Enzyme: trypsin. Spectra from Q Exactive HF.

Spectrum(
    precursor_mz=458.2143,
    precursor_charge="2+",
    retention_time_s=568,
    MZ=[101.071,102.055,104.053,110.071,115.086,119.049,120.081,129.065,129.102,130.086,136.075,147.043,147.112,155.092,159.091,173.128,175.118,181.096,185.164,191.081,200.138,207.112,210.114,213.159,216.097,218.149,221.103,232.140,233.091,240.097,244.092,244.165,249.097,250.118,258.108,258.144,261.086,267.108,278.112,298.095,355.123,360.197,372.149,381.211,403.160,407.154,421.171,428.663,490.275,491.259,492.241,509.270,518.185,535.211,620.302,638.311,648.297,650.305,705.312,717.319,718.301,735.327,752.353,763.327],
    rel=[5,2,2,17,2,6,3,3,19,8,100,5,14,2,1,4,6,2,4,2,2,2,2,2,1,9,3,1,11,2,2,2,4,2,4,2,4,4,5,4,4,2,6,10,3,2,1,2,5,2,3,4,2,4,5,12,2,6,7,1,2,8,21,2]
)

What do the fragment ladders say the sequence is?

With m/z 458.2143 and charge 2+, the precursor has a neutral mass of 914.414 Da.

The y-ion series, read from the C-terminus, with a start of 19.018 (water plus a proton):
y1 147.112: +128.094 = K
y2 218.149: +71.037 = A
y3 381.211: +163.062 = Y
y4 509.270: +128.059 = Q
y5 638.311: +129.041 = E
y6 752.353: +114.042 = N
The whole peptide (MH+) lies 163.07 above the last y ion, matching Y

b series read N-terminus first; origin at a proton (1.007):
b2 278.112: +277.105 = a gap, perhaps N + Y
b3 407.154: +129.042 = E
b4 535.211: +128.057 = Q
Difference between MH+ less water and the last b ion: 362.20 = an unresolved gap

Peptide match YNEQYAK; calc. mass 914.413 Da.

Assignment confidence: 0.99
Fragment matches:
  136.08 Imm-Y
  752.35 y6
  129.10 y1-H2O
  147.11 y1
  638.31 y5
  381.21 y3
  218.15 y2
  130.09 y1-NH3
  735.33 y6-NH3
  372.15 internal NEQ
  278.11 b2
  101.07 Imm-Q
  620.30 y5-H2O
  261.09 b2-NH3
  258.11 internal EQ
  535.21 b4
  509.27 y4
  492.24 y4-NH3
  403.16 internal EQY-H2O
  244.09 internal NE
  518.19 b4-NH3
  102.06 Imm-E
  407.15 b3
  250.12 a2
  200.14 y2-H2O
  491.26 y4-H2O
  240.10 internal EQ-H2O
  421.17 internal EQY
  216.10 internal NE-CO